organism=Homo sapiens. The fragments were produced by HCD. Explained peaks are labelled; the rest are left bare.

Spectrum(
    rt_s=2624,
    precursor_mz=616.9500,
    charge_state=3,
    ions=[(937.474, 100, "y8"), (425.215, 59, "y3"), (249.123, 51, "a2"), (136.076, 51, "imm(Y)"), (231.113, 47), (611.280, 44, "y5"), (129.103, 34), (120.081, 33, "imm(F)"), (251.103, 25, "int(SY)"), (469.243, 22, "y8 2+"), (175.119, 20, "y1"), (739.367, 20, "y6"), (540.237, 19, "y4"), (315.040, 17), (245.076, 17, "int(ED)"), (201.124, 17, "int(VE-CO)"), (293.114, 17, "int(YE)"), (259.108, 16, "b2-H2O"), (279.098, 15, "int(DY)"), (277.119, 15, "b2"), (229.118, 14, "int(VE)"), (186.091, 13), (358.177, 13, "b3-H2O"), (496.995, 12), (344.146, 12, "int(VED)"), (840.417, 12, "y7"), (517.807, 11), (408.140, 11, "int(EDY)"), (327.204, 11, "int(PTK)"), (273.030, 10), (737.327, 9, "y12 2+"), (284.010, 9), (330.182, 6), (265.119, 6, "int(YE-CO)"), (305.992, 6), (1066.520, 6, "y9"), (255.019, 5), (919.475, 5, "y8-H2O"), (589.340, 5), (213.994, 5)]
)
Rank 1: EFVEDYEPTKADSYR, firm
Monoisotopic mass: 1847.8214 Da | Neutral mass: 1847.828 Da | Order not fixed by the main ion series: E1-F2, E4-Y6, S13-Y14